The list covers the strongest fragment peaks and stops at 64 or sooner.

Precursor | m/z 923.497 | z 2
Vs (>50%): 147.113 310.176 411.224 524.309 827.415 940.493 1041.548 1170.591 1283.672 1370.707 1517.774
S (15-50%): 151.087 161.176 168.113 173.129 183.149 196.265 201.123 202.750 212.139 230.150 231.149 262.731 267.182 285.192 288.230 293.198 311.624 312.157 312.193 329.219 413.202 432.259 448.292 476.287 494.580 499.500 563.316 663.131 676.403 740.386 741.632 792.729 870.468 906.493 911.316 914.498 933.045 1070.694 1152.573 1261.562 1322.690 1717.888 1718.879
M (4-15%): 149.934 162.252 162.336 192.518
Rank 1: KTVFSLETLSTDLTYK
Assignment confidence: high
Runners-up: -
Modifications: none | Calculated monoisotopic mass: 1844.9771 Da | Matched intensity: 67% | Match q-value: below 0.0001 | From protein: Two component regulator three Y domain protein (Fjoh_0602, A5FMD2) | Protein positions: 1197-1212 | Precursor neutral mass: 1844.979 Da | Stretches of unproven order: T11-D12
What each peak is:
| m/z | ion |
|---|---|
| 147.11 | y1 |
| 173.13 | int(TV-CO) |
| 201.12 | int(TV) |
| 212.14 | b2-H2O |
| 230.15 | b2 |
| 310.18 | y2 |
| 312.19 | b3-NH3 |
| 329.22 | b3 |
| 411.22 | y3 |
| 448.29 | a4 |
| 476.29 | b4 |
| 524.31 | y4 |
| 563.32 | b5 |
| 676.40 | b6 |
| 740.39 | y6 |
| 827.42 | y7 |
| 906.49 | b8 |
| 914.50 | parent-H2O²⁺ |
| 940.49 | y8 |
| 1041.55 | y9 |
| 1152.57 | y10-H2O |
| 1170.59 | y10 |
| 1283.67 | y11 |
| 1322.69 | b12 |
| 1370.71 | y12 |
| 1517.77 | y13 |
| 1717.89 | y15 |
| 1718.88 | y15 M+1 |

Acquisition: Organism of origin: Flavobacterium johnsoniae UW101. Sample details: strain: UW101; extract: SDS-PAGE gel bands, trypsin digest. The digestion used trypsin. For these measurements the instrument was Orbitrap Fusion Lumos.